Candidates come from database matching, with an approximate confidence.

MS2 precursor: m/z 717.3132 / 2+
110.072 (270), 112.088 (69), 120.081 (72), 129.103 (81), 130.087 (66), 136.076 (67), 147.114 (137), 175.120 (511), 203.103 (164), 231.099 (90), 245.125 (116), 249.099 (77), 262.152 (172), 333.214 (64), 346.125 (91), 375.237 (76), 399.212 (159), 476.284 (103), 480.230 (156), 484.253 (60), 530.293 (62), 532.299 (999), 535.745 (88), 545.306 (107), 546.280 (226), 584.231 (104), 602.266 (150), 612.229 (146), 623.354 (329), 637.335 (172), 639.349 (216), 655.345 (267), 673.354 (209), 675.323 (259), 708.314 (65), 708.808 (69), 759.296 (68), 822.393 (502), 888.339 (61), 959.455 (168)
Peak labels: 110.072 [imm. H], 112.088 [imm. R-NH3], 120.081 [imm. F], 175.120 [y1], 203.103 [a2], 231.099 [b2], 245.125 [y2-NH3], 262.152 [y2], 346.125 [b3], 399.212 [y3], 480.230 [y7^2], 535.745 [y8-H2O^2], 546.280 [y4], 584.231 [a5], 602.266 [y9^2], 612.229 [b5], 675.323 [y5], 759.296 [b6], 822.393 [y6], 888.339 [b7], 959.455 [y7]
Peptide call: TEDEHFEFHSR
Reliability: 0.99
Modified residues: none
Mass error: +7.7 ppm
Bonds covered: 9 of 10
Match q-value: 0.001
Source protein: Targeting protein for Xklp2 (TPX2, Q9ULW0)
Measured neutral mass: 1432.612 Da

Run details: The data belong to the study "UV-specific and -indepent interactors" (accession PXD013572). Taxon: Homo sapiens. Conditions of this sample: strain: U2OS Flp-In/T-REx; material: cells, chromatin-enriched fraction; treatment: UV-C irradiation; dose: 20 J/m2; time: 1 h after UV; medium: DMEM with 10% fetal bovine serum. Digestion was done with trypsin. MS/MS on Q Exactive, fragmentation by HCD.